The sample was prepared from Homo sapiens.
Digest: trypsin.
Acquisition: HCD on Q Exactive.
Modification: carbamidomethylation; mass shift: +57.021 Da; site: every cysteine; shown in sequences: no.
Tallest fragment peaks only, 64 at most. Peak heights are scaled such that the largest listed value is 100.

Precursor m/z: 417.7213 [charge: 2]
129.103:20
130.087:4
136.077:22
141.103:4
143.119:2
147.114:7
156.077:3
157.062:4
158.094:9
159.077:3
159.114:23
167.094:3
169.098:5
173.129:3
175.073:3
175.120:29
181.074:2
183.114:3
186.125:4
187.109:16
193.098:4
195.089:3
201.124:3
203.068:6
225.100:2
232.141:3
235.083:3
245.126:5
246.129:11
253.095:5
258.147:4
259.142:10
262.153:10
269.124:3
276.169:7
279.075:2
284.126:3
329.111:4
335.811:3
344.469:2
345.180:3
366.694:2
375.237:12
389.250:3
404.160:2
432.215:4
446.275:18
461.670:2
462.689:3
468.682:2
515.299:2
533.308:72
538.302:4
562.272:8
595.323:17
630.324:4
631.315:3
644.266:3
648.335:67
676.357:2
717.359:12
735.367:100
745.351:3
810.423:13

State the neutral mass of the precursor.
Computed: 833.428 Da. Method: (m/z − 1.00728) × 2.

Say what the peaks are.
m/z 175.120: y1
m/z 276.169: y2
m/z 389.250: y3
m/z 446.275: y4
m/z 533.308: y5
m/z 648.335: y6
m/z 735.367: y7
m/z 187.109: b2
m/z 158.094: y1-17
m/z 259.142: y2-17
m/z 515.299: y5-18
m/z 630.324: y6-18
m/z 717.359: y7-18
m/z 169.098: b2-18
m/z 284.126: b3-18
m/z 159.114: a2
m/z 175.073: SN(deam)-28 internal
m/z 203.068: SN(deam) internal
m/z 258.147: SGI internal

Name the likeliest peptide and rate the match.
VSN(deam)SGITR
Confidence in the match: 0.99

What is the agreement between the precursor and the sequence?
The calculated m/z equals 417.7194; accordingly, the error equals +4.5 ppm.

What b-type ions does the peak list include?
b2.

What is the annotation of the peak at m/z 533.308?
The peak at m/z 533.308 is the ion y5, which here means the last 5 residues (SGITR), charge 1+.